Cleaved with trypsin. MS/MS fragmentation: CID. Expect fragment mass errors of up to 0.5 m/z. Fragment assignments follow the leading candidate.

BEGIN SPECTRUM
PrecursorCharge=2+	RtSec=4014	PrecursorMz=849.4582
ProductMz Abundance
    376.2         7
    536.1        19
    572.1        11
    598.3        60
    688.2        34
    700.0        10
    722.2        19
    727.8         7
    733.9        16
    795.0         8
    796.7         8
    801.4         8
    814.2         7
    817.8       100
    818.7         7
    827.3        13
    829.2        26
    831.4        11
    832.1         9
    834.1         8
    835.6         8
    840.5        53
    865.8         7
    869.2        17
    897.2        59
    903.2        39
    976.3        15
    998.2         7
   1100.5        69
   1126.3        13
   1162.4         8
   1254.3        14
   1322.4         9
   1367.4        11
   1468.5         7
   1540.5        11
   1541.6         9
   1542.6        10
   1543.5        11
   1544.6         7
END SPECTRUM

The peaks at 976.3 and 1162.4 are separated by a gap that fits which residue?
Measured gap 186.1 versus residue mass 186.1: a match to tryptophan (W).

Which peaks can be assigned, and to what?
376.2: y1; 536.1: y2; 572.1: b3; 722.2: y3; 829.2: b5; 840.5: precursor-18^2; 869.2: y4; 976.3: b6; 998.2: y5; 1126.3: y6; 1162.4: b7; 1254.3: y7; 1322.4: b8; 1367.4: y8

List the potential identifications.
(tmt)-TLQQEFWC(cam)K(tmt), 99%